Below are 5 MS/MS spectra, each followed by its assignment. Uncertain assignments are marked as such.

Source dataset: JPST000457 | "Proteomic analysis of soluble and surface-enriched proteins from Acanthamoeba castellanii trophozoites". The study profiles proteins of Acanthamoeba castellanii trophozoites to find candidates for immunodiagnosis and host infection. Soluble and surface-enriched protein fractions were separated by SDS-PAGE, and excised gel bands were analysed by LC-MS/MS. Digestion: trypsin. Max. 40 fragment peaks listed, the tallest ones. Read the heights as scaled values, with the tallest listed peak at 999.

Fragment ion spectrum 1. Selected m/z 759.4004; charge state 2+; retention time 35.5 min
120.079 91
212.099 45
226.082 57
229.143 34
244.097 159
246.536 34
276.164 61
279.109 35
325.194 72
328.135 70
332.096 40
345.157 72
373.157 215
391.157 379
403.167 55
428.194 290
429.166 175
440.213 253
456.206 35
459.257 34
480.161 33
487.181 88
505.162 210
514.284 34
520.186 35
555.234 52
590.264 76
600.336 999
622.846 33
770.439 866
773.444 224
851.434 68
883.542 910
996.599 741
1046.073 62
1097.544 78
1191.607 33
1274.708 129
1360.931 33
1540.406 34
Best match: unassigned

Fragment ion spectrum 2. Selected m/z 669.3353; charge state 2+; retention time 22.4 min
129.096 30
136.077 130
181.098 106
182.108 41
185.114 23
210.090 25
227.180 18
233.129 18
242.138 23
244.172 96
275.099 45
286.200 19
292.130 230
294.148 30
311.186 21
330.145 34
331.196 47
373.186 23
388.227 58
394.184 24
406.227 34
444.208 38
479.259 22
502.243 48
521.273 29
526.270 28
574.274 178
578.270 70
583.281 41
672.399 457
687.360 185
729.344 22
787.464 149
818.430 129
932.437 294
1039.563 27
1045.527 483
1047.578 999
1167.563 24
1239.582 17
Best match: YQINMIGEGSPK selected as M+1, 90%
Ions assigned:
244.172,y2 +PK
331.196,y3 +S
388.227,y4 +G
574.274,y6 +GE
687.360,y7 +I
818.430,y8 +M
932.437,y9 +N
1045.527,y10 +I
292.130,b2 +YQ
275.099,b2-NH3
502.243,b4-NH3
136.077,imm Y

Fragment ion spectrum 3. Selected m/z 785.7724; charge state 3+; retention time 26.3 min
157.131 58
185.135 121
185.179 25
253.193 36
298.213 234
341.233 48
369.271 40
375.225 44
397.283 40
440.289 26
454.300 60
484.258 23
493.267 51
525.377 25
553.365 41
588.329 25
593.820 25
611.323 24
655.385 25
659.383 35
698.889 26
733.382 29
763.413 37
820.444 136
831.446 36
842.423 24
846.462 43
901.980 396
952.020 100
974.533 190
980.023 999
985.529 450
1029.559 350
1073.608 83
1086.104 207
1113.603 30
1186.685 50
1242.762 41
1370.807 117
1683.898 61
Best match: AILIGVYNE[+14.0157]K[+14.0157]IQPGTAANVVEK, 35%
Ions assigned:
375.225,y3 +VEK
588.329,y5 +NV
659.383,y6 +A
831.446,y8 +TA
985.529,y10 +PG
493.267,y10²⁺
1113.603,y11 +Q
1029.559,y19²⁺
1086.104,y20²⁺ +L
185.135,b2 +AI
298.213,b3 +L
1242.762,b11
1370.807,b12 +Q
484.258,y10-H2O²⁺
157.131,a2
397.283,internal ILIG

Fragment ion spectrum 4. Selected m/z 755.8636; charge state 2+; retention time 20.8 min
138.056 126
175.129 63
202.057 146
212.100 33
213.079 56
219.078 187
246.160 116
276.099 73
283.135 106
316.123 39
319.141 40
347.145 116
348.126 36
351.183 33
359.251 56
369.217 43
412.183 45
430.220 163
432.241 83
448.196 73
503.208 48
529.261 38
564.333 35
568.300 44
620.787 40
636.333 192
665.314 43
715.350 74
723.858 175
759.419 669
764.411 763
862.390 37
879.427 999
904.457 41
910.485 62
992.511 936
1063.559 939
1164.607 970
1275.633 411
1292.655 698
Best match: no confident match

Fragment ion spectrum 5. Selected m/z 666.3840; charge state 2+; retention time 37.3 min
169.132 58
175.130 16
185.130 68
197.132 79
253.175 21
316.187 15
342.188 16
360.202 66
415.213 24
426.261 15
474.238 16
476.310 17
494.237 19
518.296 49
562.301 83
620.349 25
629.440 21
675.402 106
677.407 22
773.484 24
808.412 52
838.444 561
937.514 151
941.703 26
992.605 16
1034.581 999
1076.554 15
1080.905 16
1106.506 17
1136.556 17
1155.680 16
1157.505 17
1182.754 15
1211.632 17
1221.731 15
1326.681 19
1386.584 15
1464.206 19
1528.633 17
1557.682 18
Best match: IALPVYLFE[+14.0157]PR, 80% or IALPVYLFEPR[+14.0157], 5%
Ions assigned for the leading candidate:
562.301,y4
675.402,y5 +L
838.444,y6 +Y
937.514,y7 +V
1034.581,y8 +P
185.130,b2 +IA
476.310,b5-H2O
169.132,internal PV-CO
197.132,internal PV
620.349,internal PVYLF